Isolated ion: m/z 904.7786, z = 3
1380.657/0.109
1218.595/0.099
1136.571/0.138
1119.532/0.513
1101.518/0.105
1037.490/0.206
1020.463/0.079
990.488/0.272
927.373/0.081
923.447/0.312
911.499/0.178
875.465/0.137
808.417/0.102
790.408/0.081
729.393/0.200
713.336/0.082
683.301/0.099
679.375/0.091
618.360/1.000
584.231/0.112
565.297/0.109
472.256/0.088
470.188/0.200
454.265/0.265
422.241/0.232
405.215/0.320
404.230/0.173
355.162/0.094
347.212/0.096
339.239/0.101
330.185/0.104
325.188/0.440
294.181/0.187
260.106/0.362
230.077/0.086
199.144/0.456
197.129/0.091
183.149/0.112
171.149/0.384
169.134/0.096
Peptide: VVMQPIKN(+0.98)PGAEDNVEDEQPVQFK
Confidence: medium
Alternatives: VVMQ(+0.98)PIKNPGAEDNVEDEQPVQFK - very low
These differ only in where the modification sits.
Annotated peaks (top candidate):
internal-PV-CO	169.134
a2	171.149
internal-PV	197.129
b2	199.144
internal-DN	230.077
internal-MQ	260.106
y2	294.181
internal-QPV	325.188
b3	330.185
internal-PIK	339.239
internal-EQP	355.162
y3-H2O	404.230
y3-NH3	405.215
y3	422.241
internal-PIKN(+0.98)	454.265
internal-DEQP	470.188
internal-PVQF	472.256
internal-PGAEDN	584.231
y5	618.360
y6-NH3	729.393
y7	875.465
b8	911.499
y8	990.488
y9-H2O	1101.518
y9	1119.532
y10	1218.595

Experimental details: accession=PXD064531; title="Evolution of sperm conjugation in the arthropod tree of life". The sample: organism: Cuerna striata; material: spermatostyles (pooled from several males); extract: SDS-PAGE gel slice, in-gel tryptic digest; fraction: gel slice 3. enzyme=trypsin. The instrument used was Orbitrap Fusion Lumos.